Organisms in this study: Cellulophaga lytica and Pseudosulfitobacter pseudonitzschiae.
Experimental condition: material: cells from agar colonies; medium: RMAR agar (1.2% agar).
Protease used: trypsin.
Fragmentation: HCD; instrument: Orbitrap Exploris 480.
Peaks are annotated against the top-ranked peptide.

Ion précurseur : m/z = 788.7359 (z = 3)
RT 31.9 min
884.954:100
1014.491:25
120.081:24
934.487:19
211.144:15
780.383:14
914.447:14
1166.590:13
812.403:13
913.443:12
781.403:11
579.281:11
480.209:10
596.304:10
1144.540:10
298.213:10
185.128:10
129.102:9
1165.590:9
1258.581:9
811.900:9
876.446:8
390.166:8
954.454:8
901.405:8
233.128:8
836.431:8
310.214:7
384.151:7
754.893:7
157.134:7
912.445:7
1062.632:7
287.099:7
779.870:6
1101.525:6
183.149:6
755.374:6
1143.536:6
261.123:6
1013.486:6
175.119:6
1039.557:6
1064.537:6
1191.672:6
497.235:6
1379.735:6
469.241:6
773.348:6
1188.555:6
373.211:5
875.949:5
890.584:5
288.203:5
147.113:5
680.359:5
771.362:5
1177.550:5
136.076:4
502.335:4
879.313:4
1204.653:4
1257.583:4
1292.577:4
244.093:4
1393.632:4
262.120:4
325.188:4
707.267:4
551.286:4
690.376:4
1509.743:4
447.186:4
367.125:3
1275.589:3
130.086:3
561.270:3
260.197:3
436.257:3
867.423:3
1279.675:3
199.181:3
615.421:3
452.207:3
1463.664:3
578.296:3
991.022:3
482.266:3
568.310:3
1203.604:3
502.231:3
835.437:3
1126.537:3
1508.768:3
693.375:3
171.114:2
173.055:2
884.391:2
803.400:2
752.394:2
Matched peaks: {"120.08": "F immonium", "129.10": "y1-H2O", "130.09": "y1-NH3", "136.08": "Y immonium", "147.11": "y1", "173.06": "b2", "183.15": "internal-PL-CO", "211.14": "internal-PL", "233.13": "internal-PY-CO", "260.20": "y2", "261.12": "internal-PY", "287.10": "b3", "310.21": "internal-PLV", "325.19": "internal-NPL", "367.13": "b4-NH3", "384.15": "b4", "390.17": "internal-PYE", "447.19": "internal-PYEG", "469.24": "a5", "480.21": "b5-NH3", "497.24": "b5", "502.34": "y4", "568.31": "a6", "578.30": "b6-H2O", "579.28": "b6-NH3", "596.30": "b6", "615.42": "y5", "690.38": "y12^2+", "693.38": "y18^3+", "707.27": "internal-PYEGME", "754.89": "y13^2+", "836.43": "y14^2+", "875.95": "y15-H2O^2+", "876.45": "y15-NH3^2+", "884.95": "y15^2+", "890.58": "y7", "934.49": "y16^2+", "991.02": "y17^2+", "1039.56": "y18^2+", "1062.63": "y9", "1191.67": "y10", "1379.74": "y12", "1508.77": "y13"}
Best candidate: GDNPLVPYEGMEGDFKINKIK - 99%
PTMs: none
Precursor mass error: +1.2 ppm
Protein: Putative hydrolase (Celly_2737, F0RAJ1)
Position in protein: 98-118
Species: Cellulophaga lytica
Stretches of unproven order: G1-D2, G10-M11, G13-D14, F15-K16, N18-K19